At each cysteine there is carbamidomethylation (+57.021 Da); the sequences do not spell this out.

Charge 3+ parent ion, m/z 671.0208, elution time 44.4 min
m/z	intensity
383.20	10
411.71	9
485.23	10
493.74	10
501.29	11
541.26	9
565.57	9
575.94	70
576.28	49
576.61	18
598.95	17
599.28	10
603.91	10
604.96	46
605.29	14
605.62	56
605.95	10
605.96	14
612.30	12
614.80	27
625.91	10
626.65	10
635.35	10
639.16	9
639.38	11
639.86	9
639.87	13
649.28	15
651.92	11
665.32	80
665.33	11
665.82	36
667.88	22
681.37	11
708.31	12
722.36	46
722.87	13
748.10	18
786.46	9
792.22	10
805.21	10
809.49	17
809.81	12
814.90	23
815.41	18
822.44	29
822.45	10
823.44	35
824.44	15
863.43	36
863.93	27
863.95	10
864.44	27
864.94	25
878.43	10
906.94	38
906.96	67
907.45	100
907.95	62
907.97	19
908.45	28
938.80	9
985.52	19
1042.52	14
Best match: VVSPWITWGYPSHQVVR
Conf.: 0.99
Other candidates: nothing close
PTMs: none; Theoretical neutral mass: 2010.0476 Da; Mass error: -3.5 ppm; Share of listed intensity explained: 33%; Bond coverage: 10 of 16; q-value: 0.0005; Protein match: 60S large subunit ribosomal protein uL30 (A0A7L5NWJ9); Order not fixed by the main ion series: P11-H13, Q14-R17
Ion assignments: 383.20 b4, 485.23 b8++, 501.29 y4, 575.94 y14+++, 604.96 y15+++, 614.80 y10++, 665.82 y11++, 722.36 y12++, 814.90 y13++, 822.44 y7, 863.43 y14++, 907.45 y15++, 985.52 y8, 1042.52 y9

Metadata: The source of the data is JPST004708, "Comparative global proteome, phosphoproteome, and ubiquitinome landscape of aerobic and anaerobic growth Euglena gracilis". Biological source: Euglena gracilis. The sample: strain: NIES-48; material: cells; treatment: anaerobic (sealed, dark, no shaking, 2 days); medium: nitrogen-free modified Cramer-Myers medium pH 3.5; extract: K-epsilon-GG ubiquitin remnant peptide enrichment; method: timsTOF HT, 60 min gradient, DDA. Proteolysis: trypsin. Fragment tolerance: 0.5 m/z.